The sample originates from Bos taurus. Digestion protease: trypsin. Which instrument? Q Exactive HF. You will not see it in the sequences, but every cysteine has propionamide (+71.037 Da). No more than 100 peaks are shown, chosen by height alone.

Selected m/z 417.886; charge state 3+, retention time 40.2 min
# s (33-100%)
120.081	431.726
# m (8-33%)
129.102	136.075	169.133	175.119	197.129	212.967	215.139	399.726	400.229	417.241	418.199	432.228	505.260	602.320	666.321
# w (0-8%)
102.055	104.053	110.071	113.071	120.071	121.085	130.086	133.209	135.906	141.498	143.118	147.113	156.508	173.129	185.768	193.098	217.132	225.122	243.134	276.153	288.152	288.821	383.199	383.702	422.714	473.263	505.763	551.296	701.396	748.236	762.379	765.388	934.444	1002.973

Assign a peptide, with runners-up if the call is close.
ELFPVDTM[+15.9949]RK
Certainty: confident

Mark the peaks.
a1 102.055, imm M 104.053, imm F 120.081, imm F iso1 121.085, y1-H2O 129.102, y1-NH3 130.086, y1 147.113, PV-CO internal 169.133, PV internal 197.129, a2 215.139, b2-H2O 225.122, b2 243.134, y4++ 276.153, y7+++ 288.152, y6++ 383.199, y6++ iso1 383.702, y7-CH4SO++ 399.726, y7-CH4SO++ iso1 400.229, y7-H2O++ 422.714, y7++ 431.726, y7++ iso1 432.228, y8-CH4SO++ 473.263, y8++ 505.260, y8++ iso1 505.763, y4 551.296, y5 666.321, y6-CH4SO 701.396, y6 765.388